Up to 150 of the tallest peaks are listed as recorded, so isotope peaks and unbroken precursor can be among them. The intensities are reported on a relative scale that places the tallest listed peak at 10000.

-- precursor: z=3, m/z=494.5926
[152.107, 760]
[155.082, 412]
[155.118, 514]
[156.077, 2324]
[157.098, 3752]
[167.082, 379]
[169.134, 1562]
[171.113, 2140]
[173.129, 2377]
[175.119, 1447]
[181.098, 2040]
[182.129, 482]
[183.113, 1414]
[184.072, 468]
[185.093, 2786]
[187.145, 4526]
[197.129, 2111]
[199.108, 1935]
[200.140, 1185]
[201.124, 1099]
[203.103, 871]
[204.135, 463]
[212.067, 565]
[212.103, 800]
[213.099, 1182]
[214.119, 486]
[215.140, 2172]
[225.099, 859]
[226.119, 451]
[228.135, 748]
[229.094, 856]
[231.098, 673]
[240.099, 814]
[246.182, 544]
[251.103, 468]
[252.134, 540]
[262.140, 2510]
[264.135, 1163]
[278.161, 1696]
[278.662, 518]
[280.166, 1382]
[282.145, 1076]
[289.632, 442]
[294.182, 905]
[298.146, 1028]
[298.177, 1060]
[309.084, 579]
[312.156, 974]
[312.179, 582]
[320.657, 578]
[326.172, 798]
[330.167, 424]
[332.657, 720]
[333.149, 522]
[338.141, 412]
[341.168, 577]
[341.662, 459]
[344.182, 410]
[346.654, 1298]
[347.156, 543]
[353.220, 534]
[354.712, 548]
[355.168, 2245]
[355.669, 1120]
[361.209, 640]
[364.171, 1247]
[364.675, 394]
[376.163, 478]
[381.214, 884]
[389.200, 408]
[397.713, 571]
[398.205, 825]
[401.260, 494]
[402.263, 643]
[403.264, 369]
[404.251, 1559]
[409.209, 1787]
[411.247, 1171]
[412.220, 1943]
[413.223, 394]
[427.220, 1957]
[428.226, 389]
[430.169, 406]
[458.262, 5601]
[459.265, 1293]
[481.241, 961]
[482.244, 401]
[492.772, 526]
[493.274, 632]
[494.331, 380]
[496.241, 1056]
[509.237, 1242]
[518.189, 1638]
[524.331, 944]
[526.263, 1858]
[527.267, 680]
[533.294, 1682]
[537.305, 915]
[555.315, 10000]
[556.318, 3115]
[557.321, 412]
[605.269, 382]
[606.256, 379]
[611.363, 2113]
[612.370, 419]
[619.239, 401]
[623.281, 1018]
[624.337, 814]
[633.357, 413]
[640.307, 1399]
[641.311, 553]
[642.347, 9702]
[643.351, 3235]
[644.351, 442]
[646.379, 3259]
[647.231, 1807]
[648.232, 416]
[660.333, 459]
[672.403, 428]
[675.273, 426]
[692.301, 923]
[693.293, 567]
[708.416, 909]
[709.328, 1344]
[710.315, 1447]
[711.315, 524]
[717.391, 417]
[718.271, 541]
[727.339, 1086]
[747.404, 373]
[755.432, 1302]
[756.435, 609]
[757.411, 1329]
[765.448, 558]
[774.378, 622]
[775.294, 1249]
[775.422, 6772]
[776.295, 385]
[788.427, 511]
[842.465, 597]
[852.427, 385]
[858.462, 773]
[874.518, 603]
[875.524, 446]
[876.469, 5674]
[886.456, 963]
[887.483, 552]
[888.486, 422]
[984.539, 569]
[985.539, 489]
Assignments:
- 171.113: a(2)
- 181.098: b(2)-H2O
- 199.108: b(2)
- 262.140: y(2)
- 264.135: int. SPP-H2O
- 278.161: y(5)^2
- 278.662: y(5)^2 M+1
- 280.166: b(3)-H2O
- 282.145: int. SPP
- 294.182: int. PPV
- 298.177: b(3)
- 312.156: int. PVD
- 344.182: y(3)-NH3
- 361.209: y(3)
- 381.214: int. SPPV
- 409.209: int. PPVD
- 412.220: b(4)
- 413.223: b(4) M+1
- 430.169: int. NNNS
- 458.262: y(4)
- 459.265: y(4) M+1
- 509.237: b(5)-NH3
- 526.263: b(5)
- 527.267: b(5) M+1
- 537.305: y(5)-H2O
- 555.315: y(5)
- 556.318: y(5) M+1
- 557.321: y(5) M+2
- 623.281: b(6)-NH3
- 624.337: y(6)-H2O
- 640.307: b(6)
- 641.311: b(6) M+1
- 642.347: y(6)
- 643.351: y(6) M+1
- 644.351: y(6) M+2
- 709.328: b(7)-H2O
- 710.315: b(7)-NH3
- 711.315: b(7)-NH3 M+1
- 727.339: b(7)
- 755.432: y(7)
- 756.435: y(7) M+1
- 842.465: y(8)
Leading candidate: PTVNNNSISPPVDK
Probability correct: 99%
PTMs: none
Calculated mass: 1480.7522 Da
Bonds covered: 11 of 13
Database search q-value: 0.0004
Protein: Eukaryotic translation initiation factor 4E-binding protein 1 (eif4ebp1, Q6PFS8)
Protein positions: 95-108
Measured neutral mass: 1480.756 Da
Residues whose order the peaks leave open: P1-T2, D13-K14

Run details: The sample is from Danio rerio. enzyme=trypsin. The spectra were recorded with HCD fragmentation.